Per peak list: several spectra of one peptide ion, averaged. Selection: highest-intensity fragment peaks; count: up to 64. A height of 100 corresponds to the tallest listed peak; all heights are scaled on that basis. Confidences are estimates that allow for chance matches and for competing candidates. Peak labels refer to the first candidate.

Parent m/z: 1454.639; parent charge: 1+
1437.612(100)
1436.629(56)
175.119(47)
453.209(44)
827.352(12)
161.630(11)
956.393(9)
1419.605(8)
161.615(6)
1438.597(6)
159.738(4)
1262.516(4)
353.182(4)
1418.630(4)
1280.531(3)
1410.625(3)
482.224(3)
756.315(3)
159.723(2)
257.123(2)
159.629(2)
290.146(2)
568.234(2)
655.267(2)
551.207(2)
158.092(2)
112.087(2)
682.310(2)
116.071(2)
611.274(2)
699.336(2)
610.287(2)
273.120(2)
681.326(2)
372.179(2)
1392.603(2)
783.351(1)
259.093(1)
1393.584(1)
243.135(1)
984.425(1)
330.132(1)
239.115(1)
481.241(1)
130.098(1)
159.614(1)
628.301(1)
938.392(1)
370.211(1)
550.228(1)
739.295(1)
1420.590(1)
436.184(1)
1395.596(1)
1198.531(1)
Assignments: {"y1 +R": 175.119, "y2 +D": 290.146, "y3 +Y": 453.209, "y4 +D": 568.234, "y5 +S": 655.267, "y6 +T": 756.315, "y7 +A": 827.352, "y8 +E": 956.393, "y10 +IE": 1198.531, "b2 +QQ": 257.123, "b3 +I": 370.211, "b5 +EE": 628.301, "b6 +A": 699.336, "b11": 1280.531, "y4-H2O": 550.228, "y6-NH3": 739.295, "y8-H2O": 938.392, "b6-H2O": 681.326, "b6-NH3": 682.310, "b7-NH3": 783.351, "b9-H2O": 984.425, "b11-H2O": 1262.516, "prec-H2O": 1436.629, "prec-NH3": 1437.612, "int IE": 243.135, "int EE": 259.093, "int EEA": 330.132, "int IEE": 372.179, "imm(R-NH3)": 112.087, "prec-NH3 M+1": 1438.597}
Best hit: QQIEEATSDYDR
Probability: 99%
Cleavages seen: 10 of 11
Source protein: Chaperonin GroEL (groEL, P0A6F5)
Location: 351-362

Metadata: The specimen is from Escherichia coli. Peptide fragmentation: HCD.